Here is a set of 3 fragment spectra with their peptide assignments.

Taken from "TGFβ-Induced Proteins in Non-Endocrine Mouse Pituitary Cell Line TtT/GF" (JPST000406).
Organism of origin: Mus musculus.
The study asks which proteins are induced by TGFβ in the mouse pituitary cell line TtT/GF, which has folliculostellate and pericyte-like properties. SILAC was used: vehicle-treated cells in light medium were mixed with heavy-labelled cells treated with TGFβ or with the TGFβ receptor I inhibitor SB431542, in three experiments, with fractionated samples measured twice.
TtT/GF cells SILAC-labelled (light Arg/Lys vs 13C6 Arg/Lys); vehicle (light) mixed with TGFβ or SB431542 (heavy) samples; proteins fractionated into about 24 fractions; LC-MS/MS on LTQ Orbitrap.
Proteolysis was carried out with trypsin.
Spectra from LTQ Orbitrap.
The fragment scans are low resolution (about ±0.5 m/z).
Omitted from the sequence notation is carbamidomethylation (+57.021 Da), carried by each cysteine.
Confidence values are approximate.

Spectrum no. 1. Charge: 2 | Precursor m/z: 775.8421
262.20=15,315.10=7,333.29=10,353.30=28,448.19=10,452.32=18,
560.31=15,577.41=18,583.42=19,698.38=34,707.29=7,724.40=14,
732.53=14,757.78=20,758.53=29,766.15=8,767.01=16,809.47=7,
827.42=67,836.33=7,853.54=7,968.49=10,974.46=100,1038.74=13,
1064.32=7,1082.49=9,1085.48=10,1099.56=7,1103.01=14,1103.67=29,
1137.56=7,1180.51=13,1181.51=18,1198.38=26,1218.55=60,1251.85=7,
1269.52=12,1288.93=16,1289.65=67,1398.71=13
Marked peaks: 353.30 = y3 +AEK[+6.0201], 452.32 = y4 +V, 583.42 = y5 +M, 698.38 = y6 +D, 827.42 = y7 +E, 974.46 = y8 +F, 1103.67 = y9 +E, 1218.55 = y10 +D, 1289.65 = y11 +A, 262.20 = b2 +FN, 333.29 = b3 +A, 448.19 = b4 +D, 577.41 = b5 +E, 724.40 = b6 +F, 853.54 = b7 +E, 968.49 = b8 +D, 1099.56 = b9 +M, 1269.52 = b11 +VA, 1398.71 = b12 +E, 809.47 = y7-H2O, 1085.48 = y9-H2O, 315.10 = b3-H2O, 560.31 = b5-NH3, 707.29 = b6-NH3, 836.33 = b7-NH3, 1082.49 = b9-NH3, 1180.51 = b10-H2O, 1181.51 = b10-NH3, 767.01 = parent-H2O^2
Best candidate: FNADEFEDMVAEK[+6.0201]
Reliability: 99%
Calculated monoisotopic mass: 1549.6702 Da
Mass error: -0.4 ppm
Bond coverage: 11 of 12
Measured neutral mass: 1549.670 Da

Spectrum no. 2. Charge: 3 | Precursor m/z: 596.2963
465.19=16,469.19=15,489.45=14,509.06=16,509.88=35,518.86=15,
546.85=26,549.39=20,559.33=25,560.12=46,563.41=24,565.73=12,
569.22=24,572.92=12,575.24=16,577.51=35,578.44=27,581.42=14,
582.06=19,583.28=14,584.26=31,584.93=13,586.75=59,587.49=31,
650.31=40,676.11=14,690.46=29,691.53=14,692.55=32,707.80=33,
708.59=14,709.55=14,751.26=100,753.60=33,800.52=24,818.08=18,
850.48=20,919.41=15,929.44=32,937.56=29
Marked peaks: 563.41 = y5, 650.31 = y6 +S, 577.51 = b5, 690.46 = b6 +I, 518.86 = b9^2 +CSV, 753.60 = b14^2, 818.08 = b15^2 +E, 559.33 = b5-H2O, 469.19 = y9^2 or b8^2, 549.39 = y10^2 or a5, 850.48 = y8 or b7, 937.56 = y9 or b8, 691.53 = b6+i
Best candidate: TR[+6.0201]PESICSVTSSGHEK[+6.0201]
Reliability: 99%
Calculated monoisotopic mass: 1785.8718 Da
Mass error: -2.7 ppm
Bond coverage: 7 of 15
Measured neutral mass: 1785.867 Da

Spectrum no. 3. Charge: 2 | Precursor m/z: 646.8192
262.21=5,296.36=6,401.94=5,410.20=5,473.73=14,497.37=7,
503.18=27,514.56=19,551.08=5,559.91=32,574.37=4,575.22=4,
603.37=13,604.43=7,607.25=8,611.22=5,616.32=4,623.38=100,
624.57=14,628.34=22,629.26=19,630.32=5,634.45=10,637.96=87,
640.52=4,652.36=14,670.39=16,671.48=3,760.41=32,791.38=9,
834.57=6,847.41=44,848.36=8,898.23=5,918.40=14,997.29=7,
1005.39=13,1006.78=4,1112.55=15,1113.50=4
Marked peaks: 296.36 = y2 +DR[+6.0201], 623.38 = y5 +PMV, 760.41 = y6 +H, 847.41 = y7 +S, 918.40 = y8 +A, 1005.39 = y9 +S, 503.18 = y9^2, 559.91 = y10^2 +L, 603.37 = y11^2 +S, 670.39 = b7, 1112.55 = b11, 652.36 = b7-H2O, 637.96 = parent-H2O^2, 624.57 = y5+i, 671.48 = b7+i, 848.36 = y7+i, 1113.50 = b11+i
Best candidate: SSLSASHPMVDR[+6.0201]
Reliability: 99%
Calculated monoisotopic mass: 1291.6286 Da
Mass error: -3.7 ppm
Bond coverage: 9 of 11
Measured neutral mass: 1291.624 Da